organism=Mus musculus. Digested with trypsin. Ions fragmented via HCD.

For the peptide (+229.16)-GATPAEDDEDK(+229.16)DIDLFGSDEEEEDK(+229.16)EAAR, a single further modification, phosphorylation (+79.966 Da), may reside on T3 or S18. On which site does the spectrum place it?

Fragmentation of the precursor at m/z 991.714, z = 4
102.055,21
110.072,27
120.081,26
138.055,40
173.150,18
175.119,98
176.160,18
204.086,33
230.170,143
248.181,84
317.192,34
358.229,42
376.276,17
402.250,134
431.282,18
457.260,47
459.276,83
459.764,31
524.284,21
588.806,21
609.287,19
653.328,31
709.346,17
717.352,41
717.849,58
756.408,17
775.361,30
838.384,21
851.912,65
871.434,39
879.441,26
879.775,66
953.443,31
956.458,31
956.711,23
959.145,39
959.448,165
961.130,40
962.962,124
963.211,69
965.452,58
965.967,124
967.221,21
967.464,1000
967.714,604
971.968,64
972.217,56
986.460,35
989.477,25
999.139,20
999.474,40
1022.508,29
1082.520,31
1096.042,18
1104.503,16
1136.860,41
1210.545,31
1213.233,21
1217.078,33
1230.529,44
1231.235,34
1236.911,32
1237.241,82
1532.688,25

The site of modification is S18; the peptide is (+229.16)-GATPAEDDEDK(+229.16)DIDLFGS(+79.97)DEEEEDK(+229.16)EAAR. The modification must be on S18, not on T3, to fit b3 at 459.276, b12(2+) at 851.912 and b14(2+) at 965.967.

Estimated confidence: 99%
Assignments: {"y1 +R": 175.119, "y3 +AA": 317.192, "y5(2+) +K(+229.16)E": 402.250, "y6(2+) +D": 459.764, "y7(2+) +E": 524.284, "y8(2+) +E": 588.806, "y9(2+) +E": 653.328, "y10(2+) +E": 717.849, "y11(2+) +D": 775.361, "b2 +(+229.16)-GA": 358.229, "b3 +T": 459.276, "b6 +PAE": 756.408, "b7 +D": 871.434, "b8 +D": 986.460, "b10 +ED": 1230.529, "b12(2+) +K(+229.16)D": 851.912, "b14(2+) +ID": 965.967, "b15(2+) +L": 1022.508, "b16(2+) +F": 1096.042, "y11-NH3": 1532.688, "y13-H3PO4(2+)": 838.384, "y17-H3PO4(2+)": 1082.520, "a3": 431.282, "prec-H3PO4(4+)": 967.221, "E immonium": 102.055, "F immonium": 120.081, "cleaved tag": 230.170}